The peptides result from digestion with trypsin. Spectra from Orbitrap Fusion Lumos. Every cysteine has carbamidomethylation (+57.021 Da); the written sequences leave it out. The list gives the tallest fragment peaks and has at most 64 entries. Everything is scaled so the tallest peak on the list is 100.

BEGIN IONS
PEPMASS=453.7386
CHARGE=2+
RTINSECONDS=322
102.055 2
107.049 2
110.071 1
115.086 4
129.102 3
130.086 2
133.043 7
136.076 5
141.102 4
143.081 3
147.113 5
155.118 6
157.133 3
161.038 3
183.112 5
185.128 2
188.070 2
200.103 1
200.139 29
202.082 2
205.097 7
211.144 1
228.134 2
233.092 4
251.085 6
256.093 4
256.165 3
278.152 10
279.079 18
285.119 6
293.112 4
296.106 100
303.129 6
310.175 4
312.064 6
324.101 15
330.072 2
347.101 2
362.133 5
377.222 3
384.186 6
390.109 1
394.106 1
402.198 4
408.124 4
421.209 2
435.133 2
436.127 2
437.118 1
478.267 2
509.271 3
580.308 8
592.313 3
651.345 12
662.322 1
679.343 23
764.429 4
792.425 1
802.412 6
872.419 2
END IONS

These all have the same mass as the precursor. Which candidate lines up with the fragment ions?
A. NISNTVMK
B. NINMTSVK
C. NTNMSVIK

A, NISNTVMK. Matched fragment ions of the b and y series: 8 for A, 4 for B and 2 for C.

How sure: 99%
Interpreted peaks:
y1-H2O: 129.102
y1-NH3: 130.086
y1: 147.113
a2: 200.139
b2: 228.134
y2: 278.152
int. SNT-H2O: 285.119
int. SNT: 303.129
y3: 377.222
int. SNTV: 402.198
y4: 478.267
y5: 592.313
y6-NH3: 662.322
y6: 679.343
y7: 792.425